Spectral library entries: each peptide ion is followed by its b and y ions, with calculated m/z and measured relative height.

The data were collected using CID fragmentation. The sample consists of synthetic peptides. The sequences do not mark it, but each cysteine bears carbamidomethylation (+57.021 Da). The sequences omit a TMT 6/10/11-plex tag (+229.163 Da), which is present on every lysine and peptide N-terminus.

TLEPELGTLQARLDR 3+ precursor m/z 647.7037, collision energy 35
290.146 1 y2
331.218 6 b1
379.717 1 y6++
403.230 4 y3
436.259 1 y7++
444.302 8 b2
486.783 1 y8++
515.294 4 y9++
571.836 83 y10++
573.345 62 b3
630.368 2 y5
636.357 10 y11++
670.397 1 b4
684.883 52 y12++
749.405 6 y13++
758.427 1 y6
769.941 6 b12++
799.440 51 b5
805.947 10 y14++
826.483 2 b13++
871.511 2 y7
883.996 100 b14++
912.524 6 b6
969.545 8 b7
1070.593 4 b8
1610.886 2 y14

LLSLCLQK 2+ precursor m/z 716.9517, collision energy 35
343.254 71 b1
376.276 42 y1
456.338 61 b2
489.286 2 y6++
504.334 34 y2
543.370 46 b3
617.418 38 y3
656.454 32 b4
777.449 67 y4
816.485 32 b5
890.533 38 y5
929.569 25 b6
977.565 100 y6
1057.628 33 b7
1090.649 80 y7

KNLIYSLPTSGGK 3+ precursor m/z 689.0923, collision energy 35
351.239 2 b2++
376.276 2 y1
388.229 13 y6++
407.781 6 b3++
433.297 4 y2
444.771 2 y7++
464.323 16 b4++
490.319 12 y3
545.855 15 b5++
577.351 16 y4
589.371 74 b6++
645.913 100 b7++
678.398 6 y5
744.963 8 b9++
775.451 100 y6
788.479 6 b10++
814.555 1 b3
816.990 2 b11++
845.501 1 b12++
888.535 4 y7
927.639 3 b4
975.567 6 y8
1090.703 1 b5
1138.631 4 y9
1177.734 3 b6
1290.819 8 b7

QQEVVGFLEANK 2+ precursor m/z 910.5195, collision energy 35
358.229 10 b1
376.276 15 y1
475.779 5 y6++
486.287 8 b2
490.319 10 y2
561.356 37 y3
615.330 49 b3
690.398 32 y4
714.398 89 b4
731.909 3 y11++
803.482 28 y5
813.467 89 b5
870.488 52 b6
950.551 14 y6
1007.572 100 y7
1017.557 33 b7
1106.641 56 y8
1130.641 21 b8
1205.709 15 y9
1259.683 17 b9
1330.720 8 b10
1334.752 15 y10
1444.763 9 b11
1462.810 12 y11

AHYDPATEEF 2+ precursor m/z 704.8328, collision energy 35
295.129 2 y2
407.208 3 b5++
438.266 3 b2
442.727 6 b6++
493.251 6 b7++
525.219 3 y4
557.772 26 b8++
601.330 6 b3
622.293 100 b9++
693.309 18 y6
716.357 36 b4
808.336 3 y7
813.409 1 b5
884.446 14 b6
985.494 6 b7
1114.537 8 b8

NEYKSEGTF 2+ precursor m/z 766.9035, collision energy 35
344.213 9 b1
473.256 21 b2
497.292 22 b4++
540.808 18 b5++
605.329 100 b6++
633.840 35 b7++
636.319 8 b3
684.364 26 b8++
897.488 10 y6
993.577 3 b4
1060.551 23 y7
1189.594 13 y8
1209.652 2 b6

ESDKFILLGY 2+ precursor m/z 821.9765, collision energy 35
359.213 2 b1
446.245 1 b2
533.303 19 b5++
561.272 22 b3
589.845 57 b6++
646.387 100 b7++
702.929 69 b8++
731.440 36 b9++
918.530 1 b4
1065.598 3 b5
1082.681 19 y7
1178.682 5 b6
1284.740 3 y9
1291.766 2 b7

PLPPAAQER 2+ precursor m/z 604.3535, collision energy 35
175.119 3 y1
287.651 3 y5++
304.162 2 y2
327.223 2 b1
432.220 1 y3
440.307 67 b2
441.246 7 y8++
503.257 2 y4
537.360 2 b3
574.294 4 y5
671.347 6 y6
705.450 10 b5
768.400 100 y7
776.487 10 b6
881.484 6 y8
904.545 9 b7
1033.588 19 b8

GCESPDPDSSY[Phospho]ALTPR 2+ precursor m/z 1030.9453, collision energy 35
373.219 1 y3
447.222 2 b2
557.341 1 y5
576.265 11 b3
663.297 10 b4
760.350 2 b5
875.377 100 b6
887.402 1 y7
972.429 9 b7
974.434 31 y8
1087.456 22 b8
1089.461 3 y9
1186.514 76 y10
1301.541 3 y11
1398.594 7 y12
1485.626 3 y13
1688.671 2 b13
1789.719 1 b14

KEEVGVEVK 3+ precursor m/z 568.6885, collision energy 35
188.642 1 y1++
294.218 5 b1++
302.697 1 y3++
358.739 29 b2++
376.276 35 y1
423.260 100 b3++
430.276 2 y6++
472.794 42 b4++
475.344 44 y2
501.305 69 b5++
550.839 57 b6++
559.319 5 y8++
587.428 4 b1
604.387 46 y3
615.361 63 b7++
664.895 27 b8++
703.455 13 y4
716.471 4 b2
760.477 51 y5
845.513 6 b3
859.545 22 y6
944.582 5 b4
988.588 9 y7
1001.603 5 b5
1100.672 5 b6
1117.630 4 y8
1229.714 5 b7
1328.783 3 b8

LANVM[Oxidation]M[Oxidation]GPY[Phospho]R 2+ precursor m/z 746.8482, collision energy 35
343.254 75 b1
360.133 2 y5++
414.291 63 b2
418.149 3 y2
433.650 2 y6++
483.185 3 y7++
515.201 22 y3
528.334 73 b3
572.223 87 y4
575.725 7 y9++
627.403 100 b4
719.258 42 y5
774.438 52 b5
866.294 31 y6
921.474 53 b6
965.362 31 y7
978.495 32 b7
1079.405 53 y8
1150.442 61 y9
1318.577 17 b9

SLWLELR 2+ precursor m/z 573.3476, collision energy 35
175.119 5 y1
288.203 55 y2
317.202 5 b1
417.246 1 y3
430.286 7 b2
530.330 3 y4
616.366 17 b3
716.409 7 y5
729.450 22 b4
829.493 7 y6
858.492 100 b5
971.576 12 b6

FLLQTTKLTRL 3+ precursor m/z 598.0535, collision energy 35
288.203 4 y2
377.239 38 b1
389.251 12 y3
430.300 17 y5++
480.824 17 y6++
490.323 71 b2
502.335 25 y4
531.348 17 y7++
603.407 46 b3
645.913 75 b7++
651.919 71 y9++
702.455 75 b8++
708.461 100 y10++
731.465 46 b4
752.979 67 b9++
832.513 17 b5
859.593 8 y5
933.561 4 b6
960.640 8 y6
1061.688 12 y7
1189.747 4 y8